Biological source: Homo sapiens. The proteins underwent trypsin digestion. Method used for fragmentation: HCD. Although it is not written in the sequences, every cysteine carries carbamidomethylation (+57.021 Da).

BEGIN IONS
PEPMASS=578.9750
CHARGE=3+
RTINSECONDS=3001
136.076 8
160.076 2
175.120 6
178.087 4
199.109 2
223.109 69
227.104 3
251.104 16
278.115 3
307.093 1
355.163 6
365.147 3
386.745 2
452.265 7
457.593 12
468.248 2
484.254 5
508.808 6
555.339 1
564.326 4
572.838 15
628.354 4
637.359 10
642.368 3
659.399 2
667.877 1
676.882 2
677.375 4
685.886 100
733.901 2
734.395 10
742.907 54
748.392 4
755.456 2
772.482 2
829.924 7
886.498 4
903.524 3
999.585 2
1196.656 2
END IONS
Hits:
1) SYNPEQIMLSAAVRR (0.99)
Mods: none
Calculated monoisotopic mass: 1733.8883 Da
Explained intensity: 94%
Protein: Glycerophosphodiester phosphodiesterase domain-containing protein 5 (GDPD5, Q8WTR4)
Species: Homo sapiens
Observed mass: 1733.903 Da
Residues whose order the peaks leave open: S1-Y2, S10-R14
Fragment annotation: 685.886: y12(2+); 223.109: a2; 742.907: y13(2+); 251.104: b2; 572.838: y10(2+); 457.593: y12(3+); 734.395: y13-17(2+); 637.359: y11(2+); 136.076: immonium Y; 452.265: y8(2+); 175.120: y1; 508.808: y9(2+); 355.163: PEQ internal; 628.354: y11-18(2+); 564.326: y10-17(2+); 677.375: y12-17(2+); 886.498: y8-17; 278.115: YN internal; 365.147: b3; 227.104: PE internal; 642.368: y6-17; 903.524: y8; 755.456: y7-17; 659.399: y6; 676.882: y12-18(2+); 733.901: y13-18(2+); 199.109: PE-28 internal; 468.248: PEQI internal; 772.482: y7; 386.745: y7(2+); 999.585: y9-17; 555.339: y5-17